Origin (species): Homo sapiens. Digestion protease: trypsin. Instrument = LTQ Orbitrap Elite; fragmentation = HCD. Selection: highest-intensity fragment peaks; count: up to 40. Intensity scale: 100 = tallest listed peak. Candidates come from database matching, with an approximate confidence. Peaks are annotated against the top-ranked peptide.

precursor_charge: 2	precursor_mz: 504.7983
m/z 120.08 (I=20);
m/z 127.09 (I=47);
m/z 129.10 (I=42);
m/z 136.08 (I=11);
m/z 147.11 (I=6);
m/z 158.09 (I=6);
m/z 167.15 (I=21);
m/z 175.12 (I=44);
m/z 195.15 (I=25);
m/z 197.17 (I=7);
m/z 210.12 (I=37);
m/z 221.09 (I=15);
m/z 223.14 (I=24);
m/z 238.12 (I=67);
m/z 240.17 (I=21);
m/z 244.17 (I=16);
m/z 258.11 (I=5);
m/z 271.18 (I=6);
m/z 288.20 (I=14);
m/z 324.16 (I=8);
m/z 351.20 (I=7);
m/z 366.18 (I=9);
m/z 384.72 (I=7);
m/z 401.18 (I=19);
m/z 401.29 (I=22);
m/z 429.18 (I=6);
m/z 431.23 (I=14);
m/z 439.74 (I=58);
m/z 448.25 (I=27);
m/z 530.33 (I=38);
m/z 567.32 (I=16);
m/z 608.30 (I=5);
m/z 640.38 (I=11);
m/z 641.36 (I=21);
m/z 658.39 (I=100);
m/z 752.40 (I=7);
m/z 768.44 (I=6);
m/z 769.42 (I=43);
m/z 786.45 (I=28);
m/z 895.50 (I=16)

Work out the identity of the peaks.
175.12: y1, 288.20: y2, 401.29: y3, 530.33: y4, 366.18: b3, 608.30: b5, 158.09: y1-NH3, 271.18: y2-NH3

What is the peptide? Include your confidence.
1) DLHLEILR, 0.85
2) LDHLEILR, 0.10
Two adjacent residues could be the other way round.

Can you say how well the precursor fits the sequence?
By calculation the m/z is 504.7955, which means an error of +5.6 ppm.

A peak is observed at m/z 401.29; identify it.
The peak at m/z 401.29 is assigned to y3, which represents the last 3 residues (ILR), charge 1+.

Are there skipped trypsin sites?
No missed sites.